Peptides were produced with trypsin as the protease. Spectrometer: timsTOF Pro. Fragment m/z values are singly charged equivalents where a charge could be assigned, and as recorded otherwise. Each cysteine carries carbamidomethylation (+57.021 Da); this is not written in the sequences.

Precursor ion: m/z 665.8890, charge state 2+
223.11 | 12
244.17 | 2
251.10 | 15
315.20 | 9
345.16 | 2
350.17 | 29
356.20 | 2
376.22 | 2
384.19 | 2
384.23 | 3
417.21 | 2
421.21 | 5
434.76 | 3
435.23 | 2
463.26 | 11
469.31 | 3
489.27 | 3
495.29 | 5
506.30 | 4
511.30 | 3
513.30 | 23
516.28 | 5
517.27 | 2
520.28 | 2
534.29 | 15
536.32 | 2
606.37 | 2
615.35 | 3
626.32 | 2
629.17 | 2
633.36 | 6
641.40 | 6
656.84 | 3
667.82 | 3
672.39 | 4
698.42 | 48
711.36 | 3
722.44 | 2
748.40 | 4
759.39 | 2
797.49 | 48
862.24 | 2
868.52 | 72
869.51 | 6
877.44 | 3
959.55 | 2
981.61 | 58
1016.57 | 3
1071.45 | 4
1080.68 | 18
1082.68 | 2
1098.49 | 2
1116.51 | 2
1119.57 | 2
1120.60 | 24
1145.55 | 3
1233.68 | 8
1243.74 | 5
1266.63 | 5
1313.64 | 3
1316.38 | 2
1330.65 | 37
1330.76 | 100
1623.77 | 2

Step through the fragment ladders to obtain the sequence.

With m/z 665.8890 and charge 2+, the precursor has a neutral mass of 1329.763 Da.

Reading from the C-terminal end, the y series starts at water plus a proton (19.018):
y 315.20: +296.18 = a gap, not read here
y 513.30: +198.10 = tentatively P + T, order unknown
y 641.40: +128.10 = K
y 698.42: +57.02 = G
y 797.49: +99.07 = V
y 868.52: +71.03 = A
y 981.61: +113.09 = L/I
y 1080.68: +99.07 = V
y 1243.74: +163.06 = Y
Final y -> MH+: 87.03 = S

Reading the b ions from the N-terminus, with a proton (1.007) as the start:
b2 251.10: +250.09 = tentatively S + Y, order unknown
b3 350.17: +99.07 = V
b4 463.26: +113.09 = L/I
b5 534.29: +71.03 = A
b6 633.36: +99.07 = V
b 1016.57: +383.21 = a gap, not read here
Subtract the last b ion from the whole peptide (MH+, less water): 296.19 = a gap, not read here

Putting the steps together: SYVLAVGK[198.10][296.18]. This is not a full sequence. Any L could be I.

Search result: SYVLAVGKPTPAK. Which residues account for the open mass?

PT weighs 198.100, for the gap of 198.10.
PAK weighs 296.185, for the gap of 296.18.
Whole peptide: calculated 1329.766 Da, measured 1329.763.

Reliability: near certain, 99%
Interpreted peaks: y3 +PAK = 315.20; y5 +PT = 513.30; y6 +K = 641.40; y7 +G = 698.42; y8 +V = 797.49; y9 +A = 868.52; y9++ = 434.76; y10 +L = 981.61; y11 +V = 1080.68; y12 +Y = 1243.74; b2 +SY = 251.10; b3 +V = 350.17; b4 +L = 463.26; b5 +A = 534.29; b6 +V = 633.36; b10 = 1016.57; y5-H2O = 495.29; b5-H2O = 516.28; b6-H2O = 615.35; a2 = 223.11; p = 1330.76; YVL internal = 376.22; GKPT internal = 384.23